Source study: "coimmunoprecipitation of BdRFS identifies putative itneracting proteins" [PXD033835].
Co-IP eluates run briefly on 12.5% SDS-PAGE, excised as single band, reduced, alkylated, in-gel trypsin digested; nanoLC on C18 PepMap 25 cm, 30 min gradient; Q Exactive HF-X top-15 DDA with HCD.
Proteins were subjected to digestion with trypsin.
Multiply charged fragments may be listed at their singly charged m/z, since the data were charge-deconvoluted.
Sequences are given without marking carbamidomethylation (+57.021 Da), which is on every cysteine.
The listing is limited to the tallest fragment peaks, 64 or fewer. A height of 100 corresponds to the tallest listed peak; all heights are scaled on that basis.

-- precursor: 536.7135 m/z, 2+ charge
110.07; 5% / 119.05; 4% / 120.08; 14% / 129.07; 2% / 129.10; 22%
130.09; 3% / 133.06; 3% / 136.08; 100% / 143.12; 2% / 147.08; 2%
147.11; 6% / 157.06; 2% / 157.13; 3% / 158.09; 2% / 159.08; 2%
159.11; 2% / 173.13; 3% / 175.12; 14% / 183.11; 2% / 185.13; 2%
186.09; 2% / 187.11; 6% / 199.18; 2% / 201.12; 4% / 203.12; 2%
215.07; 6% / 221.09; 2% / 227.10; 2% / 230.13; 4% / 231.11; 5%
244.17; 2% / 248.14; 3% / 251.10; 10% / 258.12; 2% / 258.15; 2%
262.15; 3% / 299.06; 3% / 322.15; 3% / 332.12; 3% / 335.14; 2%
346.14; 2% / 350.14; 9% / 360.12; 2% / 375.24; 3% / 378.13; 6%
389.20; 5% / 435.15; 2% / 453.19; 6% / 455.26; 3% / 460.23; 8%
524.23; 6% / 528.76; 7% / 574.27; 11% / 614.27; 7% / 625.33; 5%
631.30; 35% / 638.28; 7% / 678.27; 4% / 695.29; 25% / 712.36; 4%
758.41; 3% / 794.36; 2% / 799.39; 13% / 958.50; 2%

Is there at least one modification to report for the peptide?
Yes. Modification list: acetylation on the N-terminus and oxidation on M8.

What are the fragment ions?
175.12 y1 +R
322.15 y2 +M[Oxidation]
453.19 y3 +M
524.23 y4 +A
638.28 y5 +N
695.29 y6 +G
215.07 b2 +[Acetyl]-GD
378.13 b3 +Y
435.15 b4 +G
158.09 y1-17
389.20 y3-64
460.23 y4-64
574.27 y5-64
631.30 y6-64
678.27 y6-17
794.36 y7-64
360.12 b3-18
350.14 a3
221.09 internal YG
335.14 internal YGN
136.08 imm Y

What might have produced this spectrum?
[Acetyl]-GDYGNAMM[Oxidation]R
Confidence: strong
Other possibilities: [Acetyl]-GDYGNAM[Oxidation]MR [very weak]
The site of the modification is ambiguous.

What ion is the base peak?
m/z 136.08 = imm Y; the immonium ion of tyrosine.